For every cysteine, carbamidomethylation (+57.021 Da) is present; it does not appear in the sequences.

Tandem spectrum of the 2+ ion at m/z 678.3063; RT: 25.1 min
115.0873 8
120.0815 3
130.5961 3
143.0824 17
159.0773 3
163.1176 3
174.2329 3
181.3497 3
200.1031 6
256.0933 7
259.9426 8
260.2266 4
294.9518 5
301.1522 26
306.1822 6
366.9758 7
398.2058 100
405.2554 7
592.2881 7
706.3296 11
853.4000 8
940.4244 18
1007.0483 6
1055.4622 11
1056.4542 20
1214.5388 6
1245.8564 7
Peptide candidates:
  AAGTDSFNGHPPQG (secure, 99%)
Molecular formula: C57H82N18O21
Precursor mass error: +5.8 ppm
Cleavages seen: 9 of 13
Source protein: DNA-directed RNA polymerase III subunit RPC5 (POLR3E, Q9NVU0)
Location: 539-552
Ions assigned:
115.0873 8 a2
120.0815 3 imm F
130.5961 3 unknown
143.0824 17 b2
159.0773 3 GT internal
163.1176 3 unknown
174.2329 3 unknown
181.3497 3 unknown
200.1031 6 b3
256.0933 7 unknown
259.9426 8 unknown
260.2266 4 unknown
294.9518 5 unknown
301.1522 26 b4
306.1822 6 unknown
366.9758 7 unknown
398.2058 100 y4
405.2554 7 unknown
592.2881 7 y6
706.3296 11 y7
853.4000 8 y8
940.4244 18 y9
1007.0483 6 unknown
1055.4622 11 b11
1056.4542 20 unknown
1214.5388 6 unknown
1245.8564 7 unknown

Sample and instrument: Biological source: Homo sapiens. The fragmentation method was HCD.